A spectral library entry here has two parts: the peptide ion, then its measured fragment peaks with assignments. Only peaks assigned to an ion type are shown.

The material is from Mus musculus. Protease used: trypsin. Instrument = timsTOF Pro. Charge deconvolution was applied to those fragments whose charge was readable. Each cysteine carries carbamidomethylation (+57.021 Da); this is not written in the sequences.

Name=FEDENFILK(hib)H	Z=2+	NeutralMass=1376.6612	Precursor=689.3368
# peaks
249.121|28[a2]  277.118|36[b2]  370.209|47[y2]  392.144|28[b3]  483.291|87[y3]  493.194|13[a4]  506.189|12[int(DENF)]  521.187|32[b4]
578.368|11[y4-H2O]  596.376|125[y4]  618.203|39[b5-NH3]  635.226|40[b5]  754.299|24[a6]  765.270|27[b6-NH3]  782.296|85[b6]  857.484|118[y6]
878.359|34[b7-NH3]  895.381|31[b7]  968.517|12[y7-H2O]  986.528|61[y7]  991.438|13[b8-NH3]  1084.532|12[y8-NH3]  1101.557|226[y8]  1230.598|37[y9]
1377.667|999[precursor]
Certainty: 0.90